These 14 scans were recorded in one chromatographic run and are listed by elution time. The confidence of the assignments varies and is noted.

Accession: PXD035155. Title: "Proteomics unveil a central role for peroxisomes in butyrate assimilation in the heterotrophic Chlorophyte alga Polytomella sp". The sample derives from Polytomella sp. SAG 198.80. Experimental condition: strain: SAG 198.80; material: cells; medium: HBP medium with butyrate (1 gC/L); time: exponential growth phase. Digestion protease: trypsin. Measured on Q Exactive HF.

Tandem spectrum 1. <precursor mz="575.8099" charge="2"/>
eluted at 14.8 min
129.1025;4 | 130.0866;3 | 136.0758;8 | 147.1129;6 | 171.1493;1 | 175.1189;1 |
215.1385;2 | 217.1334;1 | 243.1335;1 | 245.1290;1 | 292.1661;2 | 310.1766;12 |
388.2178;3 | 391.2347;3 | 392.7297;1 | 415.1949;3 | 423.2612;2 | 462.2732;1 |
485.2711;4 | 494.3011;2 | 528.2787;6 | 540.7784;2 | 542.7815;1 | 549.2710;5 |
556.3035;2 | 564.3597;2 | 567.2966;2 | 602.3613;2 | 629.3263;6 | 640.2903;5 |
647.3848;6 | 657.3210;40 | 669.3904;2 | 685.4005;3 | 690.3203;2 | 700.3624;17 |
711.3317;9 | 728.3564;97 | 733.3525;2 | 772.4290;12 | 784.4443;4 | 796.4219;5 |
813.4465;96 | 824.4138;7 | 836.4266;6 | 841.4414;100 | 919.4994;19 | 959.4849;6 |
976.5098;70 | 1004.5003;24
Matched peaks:
- y1 +K, 147.1129
- y2 +Y, 310.1766
- y3 +L, 423.2612
- y4 +A, 494.3011
- b3 +REE, 415.1949
- b4 +I, 528.2787
- b5 +E, 657.3210
- b6 +A, 728.3564
- b7 +L, 841.4414
- b8 +Y, 1004.5003
- y1-H2O, 129.1025
- y1-NH3, 130.0866
- y2-H2O, 292.1661
- b5-NH3, 640.2903
- b6-NH3, 711.3317
- b7-NH3, 824.4138
- a5, 629.3263
- a6, 700.3624
- a7, 813.4465
- a8, 976.5098
- precursor-NH3++, 567.2966
- internal EI-CO, 215.1385
- internal EI, 243.1335
- immonium Y, 136.0758
Rank 1: REEIEALYK
Probability correct: 0.99
Competing matches: none in contention

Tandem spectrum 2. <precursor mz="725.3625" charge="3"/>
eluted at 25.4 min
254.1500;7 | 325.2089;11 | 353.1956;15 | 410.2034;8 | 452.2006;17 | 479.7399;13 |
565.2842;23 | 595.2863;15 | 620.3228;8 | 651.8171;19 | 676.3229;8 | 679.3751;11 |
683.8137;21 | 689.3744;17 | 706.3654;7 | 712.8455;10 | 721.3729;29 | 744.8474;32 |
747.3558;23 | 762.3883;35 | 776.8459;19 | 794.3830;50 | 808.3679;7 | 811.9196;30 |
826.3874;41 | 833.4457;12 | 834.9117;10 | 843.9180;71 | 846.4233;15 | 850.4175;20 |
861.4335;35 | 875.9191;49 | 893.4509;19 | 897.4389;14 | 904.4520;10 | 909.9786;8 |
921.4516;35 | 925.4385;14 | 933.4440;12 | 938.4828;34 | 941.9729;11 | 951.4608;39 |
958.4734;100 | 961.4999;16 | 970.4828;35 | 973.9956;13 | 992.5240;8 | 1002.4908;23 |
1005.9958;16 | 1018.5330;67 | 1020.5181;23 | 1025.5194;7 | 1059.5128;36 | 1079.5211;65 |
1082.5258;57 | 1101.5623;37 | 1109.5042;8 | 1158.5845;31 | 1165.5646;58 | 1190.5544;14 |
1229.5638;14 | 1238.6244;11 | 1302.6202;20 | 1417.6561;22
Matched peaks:
- y5, 679.3751
- y7 +AM(ox), 897.4389
- y9 +GA, 1025.5194
- y10 +G, 1082.5258
- y11 +M(ox), 1229.5638
- y12++ +H, 683.8137
- y14++ +AD, 776.8459
- y15++ +V, 826.3874
- y16++ +V, 875.9191
- y17++ +V, 925.4385
- y18++ +P, 973.9956
- y19++ +G, 1002.4908
- y7-CH4SO, 833.4457
- y8-NH3, 951.4608
- y10-CH4SO, 1018.5330
- y11-CH4SO, 1165.5646
- y12-CH4SO, 1302.6202
- y12-CH4SO++, 651.8171
- y13-CH4SO, 1417.6561
- y14-CH4SO++, 744.8474
- y15-CH4SO++, 794.3830
- y16-CH4SO++, 843.9180
- y17-CH4SO++, 893.4509
- y18-CH4SO++, 941.9729
- y19-CH4SO++, 970.4828
- internal GPV, 254.1500
Rank 1: VAGPVVVADHM(ox)GGAAM(ox)YELVR
Probability correct: 0.99
Competing matches: none in contention

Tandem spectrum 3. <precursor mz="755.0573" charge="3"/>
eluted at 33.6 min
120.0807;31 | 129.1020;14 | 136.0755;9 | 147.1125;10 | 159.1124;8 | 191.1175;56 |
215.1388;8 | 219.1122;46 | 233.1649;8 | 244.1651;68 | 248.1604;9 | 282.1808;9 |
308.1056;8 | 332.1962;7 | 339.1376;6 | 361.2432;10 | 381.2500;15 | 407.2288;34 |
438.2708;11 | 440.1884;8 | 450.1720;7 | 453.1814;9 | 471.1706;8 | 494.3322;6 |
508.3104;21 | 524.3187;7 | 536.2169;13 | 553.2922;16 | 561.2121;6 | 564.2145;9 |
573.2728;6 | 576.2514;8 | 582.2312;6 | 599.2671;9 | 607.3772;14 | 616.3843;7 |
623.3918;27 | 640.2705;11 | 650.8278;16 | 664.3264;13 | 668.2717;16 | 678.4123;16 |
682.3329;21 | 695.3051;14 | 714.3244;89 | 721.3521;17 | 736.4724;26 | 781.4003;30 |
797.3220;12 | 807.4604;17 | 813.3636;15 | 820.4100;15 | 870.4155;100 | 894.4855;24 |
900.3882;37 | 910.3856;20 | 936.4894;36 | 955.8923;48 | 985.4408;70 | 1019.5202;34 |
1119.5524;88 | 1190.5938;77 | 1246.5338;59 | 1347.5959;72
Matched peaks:
- y1 +K, 147.1125
- y2 +T, 248.1604
- y3 +L, 361.2432
- y4 +F, 508.3104
- y5 +V, 607.3772
- y6 +A, 678.4123
- y7 +E, 807.4604
- y8 +E, 936.4894
- y17++, 870.4155
- b5, 524.3187
- b6 +V, 623.3918
- b7 +I, 736.4724
- b14++, 664.3264
- y1-H2O, 129.1020
- internal PIA, 282.1808
- internal PIAV, 381.2500
- internal PIAVI, 494.3322
- immonium F, 120.0807
Rank 1: NKPIAVIGGGDSAM(ox)EEAVFLTK
Probability correct: 0.99
Competing matches: none in contention

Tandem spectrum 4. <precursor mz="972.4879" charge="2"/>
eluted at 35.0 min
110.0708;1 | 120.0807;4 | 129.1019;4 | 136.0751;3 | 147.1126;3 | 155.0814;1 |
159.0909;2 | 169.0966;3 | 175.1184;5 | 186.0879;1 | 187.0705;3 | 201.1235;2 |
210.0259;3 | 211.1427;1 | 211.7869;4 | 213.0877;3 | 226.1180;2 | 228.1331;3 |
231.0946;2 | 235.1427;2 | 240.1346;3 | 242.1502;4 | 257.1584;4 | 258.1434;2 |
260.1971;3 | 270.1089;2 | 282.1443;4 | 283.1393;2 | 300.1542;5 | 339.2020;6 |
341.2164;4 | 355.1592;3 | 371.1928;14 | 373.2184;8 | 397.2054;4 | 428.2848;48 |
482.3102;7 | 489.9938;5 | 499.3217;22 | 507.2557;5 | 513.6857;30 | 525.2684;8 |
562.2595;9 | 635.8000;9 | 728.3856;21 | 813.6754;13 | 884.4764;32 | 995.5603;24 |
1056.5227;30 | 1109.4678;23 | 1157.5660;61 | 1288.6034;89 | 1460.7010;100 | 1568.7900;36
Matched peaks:
- y1 +K, 147.1126
- y2 +L, 260.1971
- y4 +PA, 428.2848
- y5 +A, 499.3217
- y7 +ND, 728.3856
- y9 +GV, 884.4764
- y11 +GD, 1056.5227
- y12 +T, 1157.5660
- y13 +M, 1288.6034
- y15 +TA, 1460.7010
- b3 +ALG, 242.1502
- b4 +E, 371.1928
- y1-H2O, 129.1019
- y13-H2O++, 635.8000
- internal AP, 169.0966
- internal GE, 187.0705
- internal APA, 240.1346
- internal LGE-H2O, 282.1443
- internal LGE, 300.1542
- internal DAPA, 355.1592
Rank 1: ALGEITAMTGDGVNDAPALK
Probability correct: 0.99
Competing matches: none in contention

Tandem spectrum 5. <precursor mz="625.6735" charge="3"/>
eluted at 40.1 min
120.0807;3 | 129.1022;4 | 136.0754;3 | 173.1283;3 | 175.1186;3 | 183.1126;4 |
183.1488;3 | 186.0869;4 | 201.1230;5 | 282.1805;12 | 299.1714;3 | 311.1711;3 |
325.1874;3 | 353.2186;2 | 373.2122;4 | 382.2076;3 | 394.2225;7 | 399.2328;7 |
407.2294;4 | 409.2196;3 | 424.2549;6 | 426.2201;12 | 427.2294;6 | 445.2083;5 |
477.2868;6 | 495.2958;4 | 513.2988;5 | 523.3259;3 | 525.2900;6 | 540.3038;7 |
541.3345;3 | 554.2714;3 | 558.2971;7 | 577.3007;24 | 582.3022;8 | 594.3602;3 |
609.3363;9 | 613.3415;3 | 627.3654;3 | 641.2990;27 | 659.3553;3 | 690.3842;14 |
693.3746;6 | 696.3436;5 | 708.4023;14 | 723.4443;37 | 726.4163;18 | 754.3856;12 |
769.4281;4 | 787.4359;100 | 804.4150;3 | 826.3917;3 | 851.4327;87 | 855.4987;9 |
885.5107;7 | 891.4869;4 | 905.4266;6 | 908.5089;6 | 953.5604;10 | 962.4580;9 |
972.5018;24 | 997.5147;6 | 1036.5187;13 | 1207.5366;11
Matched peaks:
- y3 +LM(ox)K, 407.2294
- y4 +M(ox), 554.2714
- y5 +S, 641.2990
- y6 +L, 754.3856
- y7 +P, 851.4327
- y7++, 426.2201
- y9 +GQ, 1036.5187
- b2 +VT, 201.1230
- b6, 541.3345
- b9 +AGG, 726.4163
- y1-H2O, 129.1022
- y5-CH4SO, 577.3007
- y6-CH4SO, 690.3842
- y7-CH4SO, 787.4359
- y7-CH4SO++, 394.2225
- y8-NH3, 962.4580
- b2-H2O, 183.1126
- b3-H2O, 282.1805
- b6-H2O, 523.3259
- b7-H2O, 594.3602
- b9-H2O, 708.4023
- a2, 173.1283
- internal AGG, 186.0869
- internal IGQ, 299.1714
- internal PLSM(ox), 445.2083
- internal PLSM(ox)L, 558.2971
Rank 1: VTVLGAAGGIGQPLSM(ox)LM(ox)K
Probability correct: 0.99
Competing matches: none in contention

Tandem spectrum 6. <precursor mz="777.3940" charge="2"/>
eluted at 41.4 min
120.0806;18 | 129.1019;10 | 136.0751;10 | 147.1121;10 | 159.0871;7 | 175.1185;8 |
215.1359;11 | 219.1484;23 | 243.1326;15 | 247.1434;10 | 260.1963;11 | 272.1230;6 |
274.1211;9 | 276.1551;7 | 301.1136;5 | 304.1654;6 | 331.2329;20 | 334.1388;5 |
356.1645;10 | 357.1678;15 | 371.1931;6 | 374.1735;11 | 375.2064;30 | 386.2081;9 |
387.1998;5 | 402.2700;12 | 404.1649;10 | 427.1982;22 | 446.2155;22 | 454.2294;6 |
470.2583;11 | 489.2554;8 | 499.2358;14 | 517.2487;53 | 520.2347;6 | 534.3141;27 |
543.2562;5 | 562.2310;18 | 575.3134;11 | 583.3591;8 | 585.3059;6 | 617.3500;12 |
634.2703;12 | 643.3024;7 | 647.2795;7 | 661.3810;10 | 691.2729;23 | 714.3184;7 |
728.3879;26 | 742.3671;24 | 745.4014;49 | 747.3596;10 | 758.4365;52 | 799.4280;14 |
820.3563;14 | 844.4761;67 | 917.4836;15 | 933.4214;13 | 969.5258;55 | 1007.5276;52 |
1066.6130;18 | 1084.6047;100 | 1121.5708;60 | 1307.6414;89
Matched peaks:
- y1 +K, 147.1121
- y2 +E, 276.1551
- y5 +EIV, 617.3500
- y6 +Q, 745.4014
- y7 +V, 844.4761
- y8 +Y, 1007.5276
- y9 +N, 1121.5708
- y11 +GE, 1307.6414
- b2 +VF, 247.1434
- b3 +G, 304.1654
- y1-H2O, 129.1019
- y6-NH3, 728.3879
- a2, 219.1484
- internal GEN, 301.1136
- internal FGE, 334.1388
- internal QEI, 371.1931
- internal VQEI, 470.2583
- internal YVQE, 520.2347
- immonium F, 120.0806
- immonium Y, 136.0751
Rank 1: VFGENYVQEIVEK
Probability correct: 0.99
Competing matches: none in contention

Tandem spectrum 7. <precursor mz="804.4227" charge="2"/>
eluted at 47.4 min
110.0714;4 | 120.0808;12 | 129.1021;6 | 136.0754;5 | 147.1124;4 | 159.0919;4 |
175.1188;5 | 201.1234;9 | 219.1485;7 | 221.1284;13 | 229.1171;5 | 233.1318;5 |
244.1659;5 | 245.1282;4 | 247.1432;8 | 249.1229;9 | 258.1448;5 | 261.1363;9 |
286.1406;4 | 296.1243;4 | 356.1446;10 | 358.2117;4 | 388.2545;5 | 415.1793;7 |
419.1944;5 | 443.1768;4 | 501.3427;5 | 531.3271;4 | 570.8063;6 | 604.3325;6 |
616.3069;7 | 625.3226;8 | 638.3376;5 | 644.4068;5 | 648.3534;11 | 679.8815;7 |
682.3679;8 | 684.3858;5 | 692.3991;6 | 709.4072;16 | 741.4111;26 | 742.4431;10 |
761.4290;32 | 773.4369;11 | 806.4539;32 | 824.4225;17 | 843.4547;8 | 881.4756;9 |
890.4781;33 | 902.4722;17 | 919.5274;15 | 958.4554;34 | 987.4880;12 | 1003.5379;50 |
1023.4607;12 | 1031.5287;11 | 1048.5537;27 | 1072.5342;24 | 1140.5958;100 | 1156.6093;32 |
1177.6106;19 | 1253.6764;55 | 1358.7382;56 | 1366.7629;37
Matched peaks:
- y1 +K, 147.1124
- y3 +LQ, 388.2545
- y4 +I, 501.3427
- y8, 919.5274
- y10 +EE, 1177.6106
- b2 +VF, 247.1432
- y1-H2O, 129.1021
- y2-NH3, 258.1448
- y7-CH4SO, 742.4431
- a2, 219.1485
- immonium F, 120.0808
Rank 1: VFSPEEISAM(ox)ILQK
Probability correct: 0.99
Competing matches: none in contention

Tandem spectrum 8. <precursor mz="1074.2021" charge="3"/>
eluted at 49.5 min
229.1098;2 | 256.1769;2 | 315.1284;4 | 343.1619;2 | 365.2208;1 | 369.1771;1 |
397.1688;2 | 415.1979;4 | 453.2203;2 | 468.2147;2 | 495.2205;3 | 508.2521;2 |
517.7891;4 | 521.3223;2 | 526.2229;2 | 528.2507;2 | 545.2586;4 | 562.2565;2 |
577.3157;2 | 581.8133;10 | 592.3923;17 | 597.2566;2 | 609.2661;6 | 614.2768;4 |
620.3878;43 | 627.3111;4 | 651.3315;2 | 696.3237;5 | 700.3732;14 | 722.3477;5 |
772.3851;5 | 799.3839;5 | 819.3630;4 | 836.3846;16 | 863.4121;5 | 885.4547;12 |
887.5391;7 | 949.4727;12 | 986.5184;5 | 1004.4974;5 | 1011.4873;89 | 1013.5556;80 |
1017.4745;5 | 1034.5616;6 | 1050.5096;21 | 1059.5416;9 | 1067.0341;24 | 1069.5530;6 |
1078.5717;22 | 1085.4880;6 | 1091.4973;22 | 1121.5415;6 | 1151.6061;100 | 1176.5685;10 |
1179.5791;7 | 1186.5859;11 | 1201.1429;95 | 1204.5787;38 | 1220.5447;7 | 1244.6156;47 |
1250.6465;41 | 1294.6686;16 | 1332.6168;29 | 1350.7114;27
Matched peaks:
- y4, 495.2205
- y5 +N, 609.2661
- y6 +L, 722.3477
- y7 +N, 836.3846
- y8 +L, 949.4727
- y9 +T, 1050.5096
- y10 +A, 1121.5415
- b2 +RV, 256.1769
- b5 +PPA, 521.3223
- b6 +V, 620.3878
- b9 +PGI, 887.5391
- b10 +M(ox), 1034.5616
- b10++, 517.7891
- y7-CH4SO, 772.3851
- y7-NH3, 819.3630
- y9-CH4SO, 986.5184
- y20-NH3++, 1085.4880
- a6, 592.3923
Rank 1: RVPPAVPGIM(ox)FLSGGQSEMEATLNLNSM(ox)NK
Probability correct: 0.90
Competing matches: none in contention

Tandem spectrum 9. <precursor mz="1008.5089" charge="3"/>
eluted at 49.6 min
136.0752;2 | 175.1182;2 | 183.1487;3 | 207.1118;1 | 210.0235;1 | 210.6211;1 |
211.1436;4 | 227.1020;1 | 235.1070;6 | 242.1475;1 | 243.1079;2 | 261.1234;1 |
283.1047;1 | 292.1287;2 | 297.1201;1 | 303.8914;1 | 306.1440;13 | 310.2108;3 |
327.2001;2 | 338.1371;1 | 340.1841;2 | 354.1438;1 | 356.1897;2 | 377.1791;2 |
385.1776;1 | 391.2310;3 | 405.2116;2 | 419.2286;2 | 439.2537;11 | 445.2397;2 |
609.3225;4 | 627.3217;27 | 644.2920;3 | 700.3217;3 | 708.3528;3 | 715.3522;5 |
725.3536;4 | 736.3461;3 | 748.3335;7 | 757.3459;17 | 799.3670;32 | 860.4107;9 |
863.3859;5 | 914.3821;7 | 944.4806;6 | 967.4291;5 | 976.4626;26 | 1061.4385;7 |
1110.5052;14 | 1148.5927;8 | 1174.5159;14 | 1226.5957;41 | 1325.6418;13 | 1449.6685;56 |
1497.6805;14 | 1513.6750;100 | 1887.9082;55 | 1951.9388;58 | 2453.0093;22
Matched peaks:
- y1 +R, 175.1182
- y5, 627.3217
- y7 +GD, 799.3670
- y8 +D, 914.3821
- y9 +M(ox), 1061.4385
- y10 +L, 1174.5159
- y11++ +I, 644.2920
- y13 +PE, 1513.6750
- y13++, 757.3459
- y17, 1951.9388
- y17++, 976.4626
- b2 +YA, 235.1070
- b3 +A, 306.1440
- b4 +I, 419.2286
- b9, 860.4107
- y5-H2O, 609.3225
- y12-NH3++, 700.3217
- y13-CH4SO++, 725.3536
- y13-H2O++, 748.3335
- b7-NH3, 715.3522
- a2, 207.1118
- a4, 391.2310
- internal PI-CO, 183.1487
- internal PI, 211.1436
- internal EP, 227.1020
- internal AGL, 242.1475
- internal QN, 243.1079
- internal LM(ox), 261.1234
- internal LVP, 310.2108
- internal AAIA, 327.2001
- internal PEI, 340.1841
- internal NAGL, 356.1897
- internal PIVE, 439.2537
- immonium Y, 136.0752
Rank 1: YAAIAQNAGLVPIVEPEILM(ox)DGDHSIDR
Probability correct: 0.90
Competing matches: none in contention

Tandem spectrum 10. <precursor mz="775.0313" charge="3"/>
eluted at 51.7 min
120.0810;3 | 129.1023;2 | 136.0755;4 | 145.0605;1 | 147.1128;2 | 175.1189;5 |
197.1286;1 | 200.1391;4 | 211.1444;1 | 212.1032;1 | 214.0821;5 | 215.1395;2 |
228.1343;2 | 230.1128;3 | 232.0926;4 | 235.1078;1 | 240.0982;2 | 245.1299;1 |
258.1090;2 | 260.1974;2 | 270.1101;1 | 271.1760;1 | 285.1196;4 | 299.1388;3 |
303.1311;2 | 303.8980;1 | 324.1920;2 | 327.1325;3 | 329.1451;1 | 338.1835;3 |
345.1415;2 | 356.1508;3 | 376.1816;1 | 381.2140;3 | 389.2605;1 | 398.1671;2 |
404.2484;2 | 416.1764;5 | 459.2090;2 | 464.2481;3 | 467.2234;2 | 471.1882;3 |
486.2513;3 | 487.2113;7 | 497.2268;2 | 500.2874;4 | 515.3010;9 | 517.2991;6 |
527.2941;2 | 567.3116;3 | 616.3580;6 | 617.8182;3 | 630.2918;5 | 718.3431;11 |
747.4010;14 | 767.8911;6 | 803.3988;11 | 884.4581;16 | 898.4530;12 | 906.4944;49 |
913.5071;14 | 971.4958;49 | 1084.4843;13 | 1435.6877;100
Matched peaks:
- y1 +K, 147.1128
- y2 +L, 260.1974
- y4 +EQ, 517.2991
- y5 +V, 616.3580
- y6 +M, 747.4010
- y7 +H, 884.4581
- y8 +S, 971.4958
- y8++, 486.2513
- y12, 1435.6877
- y12++, 718.3431
- y13++ +V, 767.8911
- y14++ +A, 803.3988
- b2 +SG, 145.0605
- b3 +S, 232.0926
- b4 +A, 303.1311
- y1-H2O, 129.1023
- b3-H2O, 214.0821
- b4-H2O, 285.1196
- b5-H2O, 356.1508
- b6-H2O, 471.1882
- internal TQ-H2O, 212.1032
- internal TQ, 230.1128
- internal EQ-H2O, 240.0982
- internal EQ, 258.1090
- internal DTQ, 345.1415
- internal ADTQ, 416.1764
- immonium Y, 136.0755
Rank 1: SGSAADTQAVSDYVSHMVEQLK
Probability correct: 0.99
Competing matches: none in contention

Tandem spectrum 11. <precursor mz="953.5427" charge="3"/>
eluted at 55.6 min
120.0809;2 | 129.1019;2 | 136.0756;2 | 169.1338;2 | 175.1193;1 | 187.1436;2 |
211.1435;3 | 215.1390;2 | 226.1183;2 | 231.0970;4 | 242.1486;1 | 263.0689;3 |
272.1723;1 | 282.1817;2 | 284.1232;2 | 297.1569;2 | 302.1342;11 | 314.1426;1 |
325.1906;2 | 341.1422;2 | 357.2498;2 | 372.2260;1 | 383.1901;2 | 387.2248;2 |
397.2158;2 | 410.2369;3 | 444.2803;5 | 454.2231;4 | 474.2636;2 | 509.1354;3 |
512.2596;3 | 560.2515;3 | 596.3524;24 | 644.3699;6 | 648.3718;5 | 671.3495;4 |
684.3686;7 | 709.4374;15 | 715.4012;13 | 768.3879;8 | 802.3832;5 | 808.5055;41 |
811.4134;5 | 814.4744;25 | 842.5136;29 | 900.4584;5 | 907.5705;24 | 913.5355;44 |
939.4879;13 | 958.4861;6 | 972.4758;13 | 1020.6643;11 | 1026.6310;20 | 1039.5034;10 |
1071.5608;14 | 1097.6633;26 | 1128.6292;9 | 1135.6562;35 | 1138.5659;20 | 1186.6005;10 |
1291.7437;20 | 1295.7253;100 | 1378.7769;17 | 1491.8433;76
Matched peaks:
- y1 +R, 175.1193
- y2 +P, 272.1723
- y6, 596.3524
- y7 +I, 709.4374
- y8 +V, 808.5055
- y9 +V, 907.5705
- y10 +L, 1020.6643
- b13++, 684.3686
- b2-NH3, 211.1435
- internal PAG, 226.1183
- internal IPA, 282.1817
- internal PQA, 297.1569
- internal LGPD, 383.1901
- immonium Y, 136.0756
Rank 1: VKGYLGPDQLPQALSGVDLVVIPAGVPR
Probability correct: 0.90
Competing matches: none in contention

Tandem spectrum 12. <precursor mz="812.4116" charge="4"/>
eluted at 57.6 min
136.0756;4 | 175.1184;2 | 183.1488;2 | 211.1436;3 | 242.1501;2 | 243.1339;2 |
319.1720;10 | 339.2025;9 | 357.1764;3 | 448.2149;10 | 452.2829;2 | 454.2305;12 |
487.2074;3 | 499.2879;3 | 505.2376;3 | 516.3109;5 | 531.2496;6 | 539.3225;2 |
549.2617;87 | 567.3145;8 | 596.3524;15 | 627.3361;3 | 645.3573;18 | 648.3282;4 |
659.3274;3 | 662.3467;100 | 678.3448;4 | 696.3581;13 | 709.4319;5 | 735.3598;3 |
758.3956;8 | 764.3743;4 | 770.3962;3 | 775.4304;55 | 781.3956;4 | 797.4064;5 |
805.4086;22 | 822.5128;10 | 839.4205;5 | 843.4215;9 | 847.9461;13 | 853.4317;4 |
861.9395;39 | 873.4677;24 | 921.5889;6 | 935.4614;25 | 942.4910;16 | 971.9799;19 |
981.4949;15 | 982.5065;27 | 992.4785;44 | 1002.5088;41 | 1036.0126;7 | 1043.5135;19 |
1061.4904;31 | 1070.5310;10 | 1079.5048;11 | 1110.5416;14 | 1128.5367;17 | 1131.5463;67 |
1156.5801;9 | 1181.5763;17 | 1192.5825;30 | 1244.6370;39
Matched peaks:
- y1 +R, 175.1184
- y3 +GS, 319.1720
- y4 +E, 448.2149
- y5 +T, 549.2617
- y6 +I, 662.3467
- y7 +L, 775.4304
- y8 +C(cam), 935.4614
- y9 +G, 992.4785
- b3 +AGI, 242.1501
- b4 +P, 339.2025
- b5 +L, 452.2829
- b18++, 982.5065
- b22++, 1156.5801
- y5-H2O, 531.2496
- y7-NH3, 758.3956
- b7-NH3, 678.3448
- internal IP-CO, 183.1488
- internal IP, 211.1436
- internal LE, 243.1339
- internal LQD, 357.1764
- internal PLQD, 454.2305
- internal PLQDL, 567.3145
- internal PLQDLE, 696.3581
- immonium Y, 136.0756
Rank 1: AGIPLQDLEFVQFHPTGIYGAGC(cam)LITEGSR
Probability correct: 0.90
Competing matches: none in contention

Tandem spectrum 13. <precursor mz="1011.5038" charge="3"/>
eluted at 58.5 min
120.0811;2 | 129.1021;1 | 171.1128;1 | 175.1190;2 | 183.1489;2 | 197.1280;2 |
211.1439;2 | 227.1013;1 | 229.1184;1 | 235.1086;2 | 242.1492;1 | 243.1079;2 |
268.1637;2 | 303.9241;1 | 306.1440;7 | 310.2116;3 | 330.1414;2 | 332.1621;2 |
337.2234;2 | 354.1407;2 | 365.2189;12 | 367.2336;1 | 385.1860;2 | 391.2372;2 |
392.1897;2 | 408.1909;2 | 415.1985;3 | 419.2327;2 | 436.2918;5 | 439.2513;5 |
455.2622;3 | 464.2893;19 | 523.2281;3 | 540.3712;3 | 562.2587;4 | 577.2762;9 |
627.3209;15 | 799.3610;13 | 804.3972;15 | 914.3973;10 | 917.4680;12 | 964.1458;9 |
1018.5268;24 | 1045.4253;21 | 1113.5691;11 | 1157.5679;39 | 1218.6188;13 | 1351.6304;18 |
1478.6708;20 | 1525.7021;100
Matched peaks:
- y3 +MNK, 392.1897
- y5 +NA, 577.2762
- y7 +NL, 804.3972
- y9 +TL, 1018.5268
- y11 +EA, 1218.6188
- y13 +EM, 1478.6708
- b2 +VP, 197.1280
- b4 +PA, 365.2189
- b5 +V, 464.2893
- y1-H2O, 129.1021
- a4, 337.2234
- a5, 436.2918
- internal GGQ, 243.1079
- internal PAV, 268.1637
- internal SGGQ, 330.1414
- internal VPGI, 367.2336
- internal IM(ox)F, 408.1909
- internal PGIM(ox), 415.1985
- internal LNLN, 455.2622
- immonium F, 120.0811
Rank 1: VPPAVPGIM(ox)FLSGGQSEMEATLNLNAMNK
Probability correct: 0.55
Competing matches: VPPAVPGIMFLSGGQSEM(ox)EATLNLNAMNK (0.30)
Same sequence; the site is what is uncertain.

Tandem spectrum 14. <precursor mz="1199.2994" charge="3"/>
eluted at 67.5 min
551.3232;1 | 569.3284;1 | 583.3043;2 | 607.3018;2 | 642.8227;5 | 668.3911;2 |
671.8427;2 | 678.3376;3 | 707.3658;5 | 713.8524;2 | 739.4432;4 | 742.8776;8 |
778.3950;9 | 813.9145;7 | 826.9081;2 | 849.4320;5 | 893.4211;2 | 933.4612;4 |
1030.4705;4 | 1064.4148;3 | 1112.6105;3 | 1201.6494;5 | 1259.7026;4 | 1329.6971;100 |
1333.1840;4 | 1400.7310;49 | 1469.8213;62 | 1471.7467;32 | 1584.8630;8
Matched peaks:
- y8, 933.4612
- y12, 1329.6971
- y13 +A, 1400.7310
- y14 +A, 1471.7467
- y15 +L, 1584.8630
- b6, 569.3284
- b7 +V, 668.3911
- b8 +A, 739.4432
- b6-H2O, 551.3232
- internal PSIVAD, 583.3043
Rank 1: SIAPSIVADSASTAAAAAAAATAALAAPSIVATETINER
Probability correct: 0.60
Competing matches: none in contention